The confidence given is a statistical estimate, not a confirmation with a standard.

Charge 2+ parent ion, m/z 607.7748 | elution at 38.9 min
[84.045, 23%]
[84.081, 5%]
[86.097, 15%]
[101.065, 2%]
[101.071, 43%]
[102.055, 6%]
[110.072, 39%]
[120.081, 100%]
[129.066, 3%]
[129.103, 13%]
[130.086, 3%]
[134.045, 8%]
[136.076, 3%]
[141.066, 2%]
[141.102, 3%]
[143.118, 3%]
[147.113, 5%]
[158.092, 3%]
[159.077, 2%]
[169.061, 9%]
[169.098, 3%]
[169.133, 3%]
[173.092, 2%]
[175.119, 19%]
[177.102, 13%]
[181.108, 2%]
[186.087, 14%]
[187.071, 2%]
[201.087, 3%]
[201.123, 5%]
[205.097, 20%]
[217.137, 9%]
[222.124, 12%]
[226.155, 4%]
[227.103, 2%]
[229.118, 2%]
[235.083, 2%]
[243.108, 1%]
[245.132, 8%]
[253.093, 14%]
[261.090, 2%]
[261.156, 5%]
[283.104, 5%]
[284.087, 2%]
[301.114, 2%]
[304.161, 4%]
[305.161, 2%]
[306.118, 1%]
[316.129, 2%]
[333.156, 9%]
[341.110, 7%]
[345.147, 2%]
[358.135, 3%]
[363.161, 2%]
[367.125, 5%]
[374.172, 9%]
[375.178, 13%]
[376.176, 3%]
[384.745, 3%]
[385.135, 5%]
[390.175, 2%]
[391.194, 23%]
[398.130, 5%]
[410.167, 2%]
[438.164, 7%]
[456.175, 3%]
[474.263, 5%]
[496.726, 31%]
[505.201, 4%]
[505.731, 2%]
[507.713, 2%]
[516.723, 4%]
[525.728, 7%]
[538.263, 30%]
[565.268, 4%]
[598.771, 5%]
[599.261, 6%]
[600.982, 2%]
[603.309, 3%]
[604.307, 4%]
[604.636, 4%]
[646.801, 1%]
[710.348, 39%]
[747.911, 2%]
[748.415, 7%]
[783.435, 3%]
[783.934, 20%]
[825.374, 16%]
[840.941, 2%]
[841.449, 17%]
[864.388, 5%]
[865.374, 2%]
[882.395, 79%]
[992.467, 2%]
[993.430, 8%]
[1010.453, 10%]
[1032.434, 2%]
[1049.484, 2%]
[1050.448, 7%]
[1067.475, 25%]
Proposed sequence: FGQGDTAFSER
ID confidence: firm
Modifications: none
Monoisotopic mass: 1213.5364 Da
Precursor error: -1.1 ppm
Share of listed intensity explained: 62%
Cleavages seen: 9 of 10
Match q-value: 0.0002
Protein: CreA family protein (EHO51_04760, A0A3G8M5D1)
Position in protein: 101-111
Order not shown by the fragments: T6-A7
Fragment annotation: 84.045 is Imm-E-H2O, 101.071 is Imm-Q, 102.055 is Imm-E, 120.081 is Imm-F, 158.092 is y1-NH3+, 173.092 is internal TA, 175.119 is y1+, 177.102 is a2+, 186.087 is internal GQ, 205.097 is b2+, 243.108 is internal GQG, 301.114 is internal QGD, 304.161 is y2+, 305.161 is a3+, 316.129 is b3-NH3+, 333.156 is b3+, 358.135 is internal GQGD, 390.175 is b4+, 391.194 is y3+, 496.726 is y9-H2O++, 505.201 is b5+, 505.731 is y9++, 525.728 is y10-NH3++, 538.263 is y4+, 598.771 is parent-H2O++, 599.261 is parent-NH3++, 710.348 is y6+, 825.374 is y7+, 864.388 is y8-H2O+, 865.374 is y8-NH3+, 882.395 is y8+, 993.430 is y9-NH3+, 1010.453 is y9+, 1050.448 is y10-NH3+, 1067.475 is y10+

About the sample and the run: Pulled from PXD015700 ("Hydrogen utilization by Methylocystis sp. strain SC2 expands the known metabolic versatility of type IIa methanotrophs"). The analysed material came from Methylocystis hydrogenophila. Sample conditions: strain: SC2; material: cells. Proteins were proteolysed with trypsin. Spectrometer: Q Exactive.